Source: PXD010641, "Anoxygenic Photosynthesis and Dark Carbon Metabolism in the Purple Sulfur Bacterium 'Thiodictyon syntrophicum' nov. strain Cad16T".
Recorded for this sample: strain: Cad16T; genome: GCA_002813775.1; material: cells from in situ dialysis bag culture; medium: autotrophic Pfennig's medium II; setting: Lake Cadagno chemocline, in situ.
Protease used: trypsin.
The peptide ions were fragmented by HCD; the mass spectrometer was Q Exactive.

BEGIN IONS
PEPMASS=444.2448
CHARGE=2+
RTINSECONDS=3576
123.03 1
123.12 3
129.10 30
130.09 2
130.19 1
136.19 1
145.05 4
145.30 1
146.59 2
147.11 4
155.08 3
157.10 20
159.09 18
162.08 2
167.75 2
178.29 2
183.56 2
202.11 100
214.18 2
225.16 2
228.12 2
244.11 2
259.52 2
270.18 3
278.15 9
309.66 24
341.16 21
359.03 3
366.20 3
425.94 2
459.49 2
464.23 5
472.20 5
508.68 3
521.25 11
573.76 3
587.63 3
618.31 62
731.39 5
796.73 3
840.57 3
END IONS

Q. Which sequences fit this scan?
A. GVLPGWMK
Est. probability: 0.99

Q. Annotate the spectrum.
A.
  129.10 a2
  130.09 y1-NH3
  147.11 y1
  155.08 internal-PG
  157.10 b2
  159.09 imm(W)
  244.11 internal-GW
  270.18 b3
  278.15 y2
  309.66 y5 2+
  341.16 internal-PGW
  366.20 y6 2+
  464.23 y3
  472.20 internal-PGWM
  521.25 y4
  618.31 y5
  731.39 y6

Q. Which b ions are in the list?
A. b2 and b3.